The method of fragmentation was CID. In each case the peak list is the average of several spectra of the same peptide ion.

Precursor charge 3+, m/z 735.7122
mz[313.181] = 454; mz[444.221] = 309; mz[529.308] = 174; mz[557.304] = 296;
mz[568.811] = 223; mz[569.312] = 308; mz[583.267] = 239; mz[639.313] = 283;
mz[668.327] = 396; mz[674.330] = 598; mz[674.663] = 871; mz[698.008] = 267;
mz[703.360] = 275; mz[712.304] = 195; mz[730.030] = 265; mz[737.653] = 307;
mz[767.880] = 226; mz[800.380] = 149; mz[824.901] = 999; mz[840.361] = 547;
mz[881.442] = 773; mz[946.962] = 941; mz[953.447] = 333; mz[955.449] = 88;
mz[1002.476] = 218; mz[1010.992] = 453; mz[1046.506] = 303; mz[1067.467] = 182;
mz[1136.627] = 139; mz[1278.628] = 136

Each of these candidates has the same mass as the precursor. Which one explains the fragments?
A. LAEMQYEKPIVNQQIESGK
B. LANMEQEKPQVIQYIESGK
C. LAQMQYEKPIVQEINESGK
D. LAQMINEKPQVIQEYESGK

D, namely LAQMINEKPQVIQEYESGK. Matched b and y ions stand at 2 for A, 2 for B, 6 for C and 16 for D.

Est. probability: 99%
Identified fragments: 824.901 [y14++] | 946.962 [y16++] | 674.663 [y17+++ isotope] | 881.442 [y15++] | 674.330 [y17+++] | 840.361 [y7] | 313.181 [b3] | 1010.992 [y17++] | 953.447 [y8] | 444.221 [b4] | 1046.506 [y18++] | 557.304 [b5] | 639.313 [y11++] | 703.360 [y12++] | 698.008 [y18+++] | 730.030 [precursor-NH3+++] | 583.267 [y5] | 767.880 [y13++] | 1002.476 [y17-NH3++] | 712.304 [y6] | 529.308 [a5] | 800.380 [b7]